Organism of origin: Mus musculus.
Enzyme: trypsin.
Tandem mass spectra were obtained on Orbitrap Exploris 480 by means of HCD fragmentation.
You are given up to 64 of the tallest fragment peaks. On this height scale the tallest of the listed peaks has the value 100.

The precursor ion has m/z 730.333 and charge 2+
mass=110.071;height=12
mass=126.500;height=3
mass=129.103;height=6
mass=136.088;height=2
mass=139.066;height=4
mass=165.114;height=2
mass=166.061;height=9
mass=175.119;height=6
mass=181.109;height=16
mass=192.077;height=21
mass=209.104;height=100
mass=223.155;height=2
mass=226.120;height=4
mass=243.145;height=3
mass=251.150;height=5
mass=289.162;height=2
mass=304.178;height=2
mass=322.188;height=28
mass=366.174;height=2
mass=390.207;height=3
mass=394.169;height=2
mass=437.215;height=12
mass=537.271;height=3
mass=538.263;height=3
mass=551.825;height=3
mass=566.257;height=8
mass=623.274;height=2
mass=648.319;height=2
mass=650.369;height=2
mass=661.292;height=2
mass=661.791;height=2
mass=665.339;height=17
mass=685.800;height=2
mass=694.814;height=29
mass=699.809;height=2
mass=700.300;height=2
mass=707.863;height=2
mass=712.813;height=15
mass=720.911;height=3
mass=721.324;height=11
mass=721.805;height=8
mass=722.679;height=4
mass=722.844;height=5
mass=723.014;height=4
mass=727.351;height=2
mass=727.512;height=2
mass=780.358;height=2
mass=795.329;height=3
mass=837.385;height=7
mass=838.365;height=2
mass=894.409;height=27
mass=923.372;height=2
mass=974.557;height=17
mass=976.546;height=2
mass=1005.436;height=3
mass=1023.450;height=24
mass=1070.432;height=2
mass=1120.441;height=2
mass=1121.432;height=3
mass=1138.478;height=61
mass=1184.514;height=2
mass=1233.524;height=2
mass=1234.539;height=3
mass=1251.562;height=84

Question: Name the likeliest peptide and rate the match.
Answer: AHLDEGGDQFTNR
Confidence in the match: almost certain, 99%

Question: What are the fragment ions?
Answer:
175.119	y1 +R
289.162	y2 +N
390.207	y3 +T
665.339	y5 +QF
780.358	y6 +D
837.385	y7 +G
894.409	y8 +G
1023.450	y9 +E
1138.478	y10 +D
1251.562	y11 +L
694.814	y12²⁺ +H
209.104	b2 +AH
322.188	b3 +L
437.215	b4 +D
566.257	b5 +E
623.274	b6 +G
795.329	b8 +GD
1005.436	y9-H2O
1234.539	y11-NH3
304.178	b3-H2O
181.109	a2
538.263	a5
721.324	precursor-H2O²⁺
223.155	int(HL-CO)
251.150	int(HL)
110.071	immonium H

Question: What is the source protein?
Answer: Integrin alpha-11 (Itga11, P61622), residues 706 to 718.

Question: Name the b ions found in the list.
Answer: b2, b3, b4, b5, b6 and b8.

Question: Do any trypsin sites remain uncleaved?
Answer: No site was missed.